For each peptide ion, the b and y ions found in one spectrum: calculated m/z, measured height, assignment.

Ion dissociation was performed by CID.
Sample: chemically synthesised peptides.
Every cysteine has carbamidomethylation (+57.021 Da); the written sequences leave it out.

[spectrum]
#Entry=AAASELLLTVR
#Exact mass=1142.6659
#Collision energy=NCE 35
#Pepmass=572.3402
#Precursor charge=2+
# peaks
175.1190	5 y_1
214.1186	4 b_3
274.1874	28 y_2
301.1506	4 b_4
357.7473	3 y_6^2+
375.2350	100 y_3
422.2686	3 y_7^2+
430.1932	13 b_5
465.7846	12 y_8^2+
488.3191	95 y_4
501.3031	20 y_9^2+
536.8217	23 y_10^2+
543.2773	75 b_6
601.4032	44 y_5
656.3614	60 b_7
714.4872	40 y_6
769.4454	67 b_8
843.5298	16 y_7
870.4931	21 b_9
930.5618	20 y_8
969.5615	3 b_10
1001.5990	11 y_9

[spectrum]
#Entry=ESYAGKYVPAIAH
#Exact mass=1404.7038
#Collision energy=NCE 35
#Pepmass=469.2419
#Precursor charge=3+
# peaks
156.0768	8 y_1
227.1139	3 y_2
304.1818	3 y_6^2+
340.1979	5 y_3
380.1452	2 b_3
385.7134	2 y_7^2+
400.1847	5 b_7^2+
411.2350	9 y_4
449.7189	38 b_8^2+
451.1823	18 b_4
478.2716	5 y_9^2+
498.2453	4 b_9^2+
508.2038	100 b_5
513.7902	4 y_10^2+
533.7639	4 b_10^2+
590.3058	7 b_11^2+
595.3218	7 y_11^2+
607.3562	3 y_6
625.8244	5 b_12^2+
636.2988	2 b_6
638.8379	2 y_12^2+
770.4196	2 y_7
799.3621	4 b_7
898.4305	7 b_8

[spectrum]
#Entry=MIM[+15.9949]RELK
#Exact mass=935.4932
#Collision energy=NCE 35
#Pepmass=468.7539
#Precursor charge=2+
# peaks
147.1128	10 y_1
245.1318	9 b_2
260.1969	66 y_2
339.1591	2 b_5^2+
346.6916	6 y_5^2+
389.2395	1 y_3
392.1672	2 b_3
395.7011	3 b_6^2+
403.2336	11 y_6^2+
545.3406	6 y_4
548.2683	3 b_4
677.3109	100 b_5
692.3760	26 y_5
790.3950	49 b_6
805.4600	5 y_6

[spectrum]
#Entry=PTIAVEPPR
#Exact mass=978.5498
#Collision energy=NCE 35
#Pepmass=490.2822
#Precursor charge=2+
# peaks
175.1190	7 y_1
199.1077	20 b_2
272.1717	3 y_2
299.1714	4 y_5^2+
312.1918	16 b_3
334.6899	3 y_6^2+
369.2245	91 y_3
383.2289	41 b_4
391.2320	9 y_7^2+
441.7558	5 y_8^2+
482.2973	14 b_5
498.2671	46 y_4
597.3355	89 y_5
611.3399	62 b_6
668.3726	100 y_6
708.3926	1 b_7
781.4567	74 y_7
805.4454	1 b_8
882.5043	12 y_8

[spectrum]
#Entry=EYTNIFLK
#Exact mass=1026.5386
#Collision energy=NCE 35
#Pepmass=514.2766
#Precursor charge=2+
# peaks
147.1128	2 y_1
260.1969	29 y_2
260.6783	4 y_4^2+
368.2236	6 y_6^2+
407.2653	100 y_3
449.7553	4 y_7^2+
520.3494	8 y_4
634.3923	12 y_5
735.4399	10 y_6
881.4404	2 b_7